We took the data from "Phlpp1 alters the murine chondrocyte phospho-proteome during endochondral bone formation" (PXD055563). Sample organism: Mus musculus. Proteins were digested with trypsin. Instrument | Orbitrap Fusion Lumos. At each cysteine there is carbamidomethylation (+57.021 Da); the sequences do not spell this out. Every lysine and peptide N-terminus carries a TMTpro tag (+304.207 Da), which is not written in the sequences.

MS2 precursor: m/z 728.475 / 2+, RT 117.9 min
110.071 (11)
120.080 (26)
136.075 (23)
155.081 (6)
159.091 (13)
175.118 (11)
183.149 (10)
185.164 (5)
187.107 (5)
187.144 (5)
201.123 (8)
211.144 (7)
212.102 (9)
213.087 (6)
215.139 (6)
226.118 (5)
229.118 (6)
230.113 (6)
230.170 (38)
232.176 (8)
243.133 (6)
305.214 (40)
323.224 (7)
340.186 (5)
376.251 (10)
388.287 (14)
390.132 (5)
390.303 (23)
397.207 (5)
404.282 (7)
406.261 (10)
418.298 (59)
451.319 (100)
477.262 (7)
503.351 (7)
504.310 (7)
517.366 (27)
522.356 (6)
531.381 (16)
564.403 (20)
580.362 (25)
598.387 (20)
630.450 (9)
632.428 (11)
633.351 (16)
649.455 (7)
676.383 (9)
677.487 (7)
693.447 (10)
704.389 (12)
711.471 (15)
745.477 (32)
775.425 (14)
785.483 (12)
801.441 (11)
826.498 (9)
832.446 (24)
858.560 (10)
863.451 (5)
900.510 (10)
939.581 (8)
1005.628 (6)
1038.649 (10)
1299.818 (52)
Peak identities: 451.319 is y1, 564.403 is y2, 711.471 is y3, 826.498 is y4, 939.581 is y5, 1038.649 is y6, 418.298 is b1, 517.366 is b2, 630.450 is b3, 745.477 is b4, 1005.628 is b6, 390.303 is a1, 120.080 is immonium F, 305.214 is intact tag
Putative peptide: IVLDFLK [almost certain]
Modifications: only the fixed ones
Formula: C58[13C]14H120N10[15N]4O16
Monoisotopic mass: 1454.9358 Da
Share of listed intensity explained: 41%
Backbone bonds with an ion: 6 of 6
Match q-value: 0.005
Protein: Prolactin-7C1 (Prl7c1, Q9CRB5)
Location: 83-89
Neutral mass: 1454.935 Da